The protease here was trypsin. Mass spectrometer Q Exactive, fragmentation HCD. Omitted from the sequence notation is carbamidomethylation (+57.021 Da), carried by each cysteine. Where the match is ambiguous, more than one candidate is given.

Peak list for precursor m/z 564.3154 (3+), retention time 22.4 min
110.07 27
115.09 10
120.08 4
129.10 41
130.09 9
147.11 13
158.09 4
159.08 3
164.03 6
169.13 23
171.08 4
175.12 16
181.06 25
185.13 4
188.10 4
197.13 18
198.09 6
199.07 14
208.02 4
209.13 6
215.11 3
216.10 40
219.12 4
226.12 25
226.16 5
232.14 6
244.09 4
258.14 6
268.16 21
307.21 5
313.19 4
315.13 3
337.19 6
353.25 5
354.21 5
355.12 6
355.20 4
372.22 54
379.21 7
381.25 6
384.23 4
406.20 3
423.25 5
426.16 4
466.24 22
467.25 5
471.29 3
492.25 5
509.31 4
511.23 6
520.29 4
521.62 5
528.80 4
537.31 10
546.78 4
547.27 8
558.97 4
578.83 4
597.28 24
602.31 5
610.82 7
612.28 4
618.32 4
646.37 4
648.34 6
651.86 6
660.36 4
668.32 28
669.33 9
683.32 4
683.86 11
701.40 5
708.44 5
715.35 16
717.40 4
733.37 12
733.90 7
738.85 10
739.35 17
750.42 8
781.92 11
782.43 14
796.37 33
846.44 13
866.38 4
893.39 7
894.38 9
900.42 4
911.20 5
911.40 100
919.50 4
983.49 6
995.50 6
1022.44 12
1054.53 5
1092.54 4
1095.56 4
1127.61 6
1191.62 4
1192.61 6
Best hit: KPVALQAHLDM[+15.9949]VPQK, probability 0.99
Formula: C75H127N21O21S | Error: +0.4 ppm | Bond coverage: 11 of 14 | Neutral mass: 1689.924 Da
Marked peaks: {"110.07": "imm. H", "129.10": "y1-H2O", "130.09": "y1-NH3", "147.11": "y1", "209.13": "b2-NH3", "226.16": "b2", "258.14": "y2-NH3", "268.16": "internal PVA", "307.21": "b3-H2O", "313.19": "internal ALQ", "354.21": "y3-H2O", "355.20": "y3-NH3", "372.22": "y3", "381.25": "internal PVAL", "423.25": "b8++", "471.29": "y4", "492.25": "y8++", "521.62": "y14+++", "528.80": "b10-NH3++", "537.31": "b10++", "602.31": "b11-NH3++", "610.82": "b11++", "618.32": "y5", "648.34": "y11++", "651.86": "b12-NH3++", "660.36": "b12++", "683.86": "y12++", "708.44": "b7", "715.35": "y6-H2O", "781.92": "y14++", "846.44": "y7", "919.50": "y8-CH4SO", "983.49": "y8", "1054.53": "y9"}